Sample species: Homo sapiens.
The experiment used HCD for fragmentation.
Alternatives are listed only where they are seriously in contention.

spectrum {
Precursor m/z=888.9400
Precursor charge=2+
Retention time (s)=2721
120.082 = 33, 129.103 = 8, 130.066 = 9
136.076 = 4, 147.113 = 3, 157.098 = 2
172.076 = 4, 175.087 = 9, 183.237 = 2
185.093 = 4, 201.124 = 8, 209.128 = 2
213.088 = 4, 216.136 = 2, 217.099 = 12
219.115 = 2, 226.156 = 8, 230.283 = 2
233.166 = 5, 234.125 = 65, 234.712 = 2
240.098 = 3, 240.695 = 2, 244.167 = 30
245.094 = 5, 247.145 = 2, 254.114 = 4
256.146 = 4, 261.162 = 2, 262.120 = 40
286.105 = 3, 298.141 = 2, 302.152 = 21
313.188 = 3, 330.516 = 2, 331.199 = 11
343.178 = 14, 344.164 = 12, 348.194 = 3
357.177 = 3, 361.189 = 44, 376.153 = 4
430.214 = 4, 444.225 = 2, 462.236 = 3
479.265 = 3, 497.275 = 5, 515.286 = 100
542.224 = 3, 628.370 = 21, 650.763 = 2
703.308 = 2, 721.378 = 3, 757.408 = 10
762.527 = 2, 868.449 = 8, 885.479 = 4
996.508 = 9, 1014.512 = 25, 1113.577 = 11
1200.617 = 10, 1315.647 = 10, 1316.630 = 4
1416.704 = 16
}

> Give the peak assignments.
515.286 -> y5, 234.125 -> a2, 361.189 -> b3, 262.120 -> b2, 120.082 -> immonium F, 244.167 -> y2, 1014.512 -> y9, 628.370 -> y6, 1416.704 -> y13, 343.178 -> b3-H2O, 344.164 -> b3-NH3, 331.199 -> y3, 1113.577 -> y10, 1315.647 -> y12, 1200.617 -> y11, 757.408 -> y7, 996.508 -> y9-H2O, 868.449 -> y8-NH3, 129.103 -> y1-H2O, 226.156 -> y2-H2O, 201.124 -> VT internal, 497.275 -> y5-H2O, 245.094 -> b2-NH3, 885.479 -> y8, 185.093 -> PS internal, 147.113 -> y1, 313.188 -> y3-H2O, 348.194 -> FVT internal, 357.177 -> VEQ internal, 462.236 -> b4, 444.225 -> b4-H2O, 247.145 -> FV internal, 157.098 -> PS-CO internal

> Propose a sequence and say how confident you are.
NFVTDSVEQELPSSPK
Reliability: firm

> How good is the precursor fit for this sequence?
The mass error is +4.3 ppm, as the calculated m/z is 888.9362.